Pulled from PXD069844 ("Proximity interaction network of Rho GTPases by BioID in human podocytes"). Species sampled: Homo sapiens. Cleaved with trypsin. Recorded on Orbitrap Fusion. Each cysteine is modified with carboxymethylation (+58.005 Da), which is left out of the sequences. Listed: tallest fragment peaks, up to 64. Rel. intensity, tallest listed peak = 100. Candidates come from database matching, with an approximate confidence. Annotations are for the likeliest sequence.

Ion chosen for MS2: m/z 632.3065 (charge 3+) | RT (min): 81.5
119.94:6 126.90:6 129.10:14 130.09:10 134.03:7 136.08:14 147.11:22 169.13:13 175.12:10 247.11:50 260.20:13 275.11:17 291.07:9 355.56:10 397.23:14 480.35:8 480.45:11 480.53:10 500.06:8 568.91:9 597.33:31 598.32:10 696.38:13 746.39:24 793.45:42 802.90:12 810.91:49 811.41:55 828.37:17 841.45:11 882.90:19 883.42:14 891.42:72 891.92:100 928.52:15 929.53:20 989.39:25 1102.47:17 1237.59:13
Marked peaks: [(147.11, "y1"), (260.20, "y2"), (597.33, "y5"), (696.38, "y6"), (793.45, "y7"), (397.23, "y7++"), (746.39, "y13++"), (810.91, "y14++"), (891.42, "y15++"), (275.11, "b2"), (1102.47, "b9"), (129.10, "y1-H2O"), (130.09, "y1-NH3"), (882.90, "y15-NH3++"), (247.11, "a2"), (291.07, "CE internal"), (136.08, "imm Y"), (811.41, "y14++ iso1"), (891.92, "y15++ iso1")]
Hits:
1. ICEVRPCGQPVYSSLK, 0.99
Formula: C81H131N21O27S2; Monoisotopic mass: 1893.8965 Da; Matched intensity: 71%; Cleavages seen: 8 of 15; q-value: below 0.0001; Source protein: CCN family member 1 (CCN1, O00622); Neutral mass: 1893.898 Da; Order taken from the database: V4-Q9, Y12-S14